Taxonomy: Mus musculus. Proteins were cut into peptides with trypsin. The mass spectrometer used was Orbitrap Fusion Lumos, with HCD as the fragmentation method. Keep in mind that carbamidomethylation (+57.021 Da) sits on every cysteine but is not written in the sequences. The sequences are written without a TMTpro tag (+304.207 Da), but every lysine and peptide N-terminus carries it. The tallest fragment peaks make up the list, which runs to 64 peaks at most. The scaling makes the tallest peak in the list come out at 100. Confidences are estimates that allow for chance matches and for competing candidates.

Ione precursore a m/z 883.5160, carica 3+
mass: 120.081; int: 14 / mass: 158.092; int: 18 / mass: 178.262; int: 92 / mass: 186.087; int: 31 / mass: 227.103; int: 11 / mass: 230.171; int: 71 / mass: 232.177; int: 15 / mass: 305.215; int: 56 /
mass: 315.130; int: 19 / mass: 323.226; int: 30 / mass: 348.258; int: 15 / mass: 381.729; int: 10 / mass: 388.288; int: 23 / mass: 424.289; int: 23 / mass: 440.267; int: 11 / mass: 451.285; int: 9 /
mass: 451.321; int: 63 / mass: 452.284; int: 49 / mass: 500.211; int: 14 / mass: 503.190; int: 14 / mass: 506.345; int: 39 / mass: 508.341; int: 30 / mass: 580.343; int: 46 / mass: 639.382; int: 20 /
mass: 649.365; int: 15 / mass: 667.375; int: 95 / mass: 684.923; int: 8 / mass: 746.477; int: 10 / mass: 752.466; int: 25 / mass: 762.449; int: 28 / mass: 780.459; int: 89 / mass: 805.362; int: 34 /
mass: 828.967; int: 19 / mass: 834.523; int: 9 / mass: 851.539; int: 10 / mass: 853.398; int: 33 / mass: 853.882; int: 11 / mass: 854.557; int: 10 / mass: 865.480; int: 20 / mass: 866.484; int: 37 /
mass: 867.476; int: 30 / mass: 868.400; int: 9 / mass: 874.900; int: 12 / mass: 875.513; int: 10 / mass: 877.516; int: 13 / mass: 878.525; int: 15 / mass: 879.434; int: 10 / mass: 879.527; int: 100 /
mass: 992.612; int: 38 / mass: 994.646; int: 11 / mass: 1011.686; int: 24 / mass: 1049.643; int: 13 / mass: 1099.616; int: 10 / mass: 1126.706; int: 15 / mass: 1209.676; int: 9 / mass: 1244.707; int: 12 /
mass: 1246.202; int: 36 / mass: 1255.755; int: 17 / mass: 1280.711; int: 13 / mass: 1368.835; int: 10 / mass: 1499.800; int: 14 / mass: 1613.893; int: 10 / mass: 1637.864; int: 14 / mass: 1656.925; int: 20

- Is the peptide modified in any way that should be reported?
  No.

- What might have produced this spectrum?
  1. FQSIVIGCALEDQKK (99%)

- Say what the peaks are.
  120.081 imm. F
305.215 whole tag
424.289 a1
451.321 y1
452.284 b1
506.345 y3^2
580.343 b2
639.382 a3
649.365 b3-H2O
667.375 b3
684.923 y6^2
752.466 a4
762.449 b4-H2O
780.459 b4
828.967 y9^2
877.516 p-H2O^3
879.527 b5
992.612 b6
1011.686 y3
1049.643 b7
1099.616 b14^2
1126.706 y4
1209.676 b8
1255.755 y5
1280.711 b9
1368.835 y6
1637.864 b12
1656.925 y9

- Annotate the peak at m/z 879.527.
  The peak at m/z 879.527 is assigned to b5, which represents the first 5 residues (FQSIV), charge 1+.